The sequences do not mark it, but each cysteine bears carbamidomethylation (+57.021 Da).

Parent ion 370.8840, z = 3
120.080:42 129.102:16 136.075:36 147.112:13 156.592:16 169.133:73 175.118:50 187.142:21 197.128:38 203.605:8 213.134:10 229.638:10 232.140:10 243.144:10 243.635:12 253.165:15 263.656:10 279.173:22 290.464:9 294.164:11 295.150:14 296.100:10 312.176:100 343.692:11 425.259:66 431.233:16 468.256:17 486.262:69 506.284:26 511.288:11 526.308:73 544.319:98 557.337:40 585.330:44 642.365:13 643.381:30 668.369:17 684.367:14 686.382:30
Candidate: DFLKT[-18.0106]VLHR [low]; or D[-18.0106]FLKTVLHR [very low]
Precursor neutral mass: 1109.630 Da
Matched peaks for the leading candidate: 312.176 = y2, 486.262 = b4-H2O, 425.259 = y3, 175.118 = y1, 120.080 = F immonium, 686.382 = b6, 668.369 = b6-H2O, 156.592 = y2++, 295.150 = y2-NH3, 243.635 = b4-H2O++, 343.692 = b6++, 294.164 = b5++, 213.134 = y3++

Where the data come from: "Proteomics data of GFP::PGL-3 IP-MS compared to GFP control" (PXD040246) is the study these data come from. This one is from Caenorhabditis elegans. Sample conditions: material: embryos; treatment: heat stress (26 °C); extract: GFP-Trap immunoprecipitation. Enzyme: trypsin. Instrument and fragmentation method: Orbitrap Exploris 480, HCD.